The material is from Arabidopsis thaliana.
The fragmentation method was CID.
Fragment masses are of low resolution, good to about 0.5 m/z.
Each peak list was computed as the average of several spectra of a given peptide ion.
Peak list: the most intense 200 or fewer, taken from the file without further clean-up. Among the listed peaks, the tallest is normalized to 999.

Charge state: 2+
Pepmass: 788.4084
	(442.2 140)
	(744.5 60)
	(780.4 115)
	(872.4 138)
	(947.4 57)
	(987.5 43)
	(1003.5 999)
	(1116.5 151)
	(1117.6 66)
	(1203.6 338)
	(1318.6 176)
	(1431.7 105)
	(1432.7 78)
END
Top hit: [+144.1021]-LDSIGLENTEANR [0.90]
Formula: C62[13C]3H110N19[15N]O25
Theoretical neutral mass: 1574.8022 Da
Backbone bonds with an ion: 5 of 12
Protein match: Fructose-bisphosphate aldolase 2, chloroplastic (FBA2, Q944G9)
Location: 83-95
Protein's organism: Arabidopsis thaliana
Order not shown by the fragments: G5-E7, N8-R13
Assignments: 1003.5 (y9); 1203.6 (y11); 1318.6 (y12); 1116.5 (y10); 442.2 (b3-H2O); 872.4 (b7); 1117.6 (y10 isotope)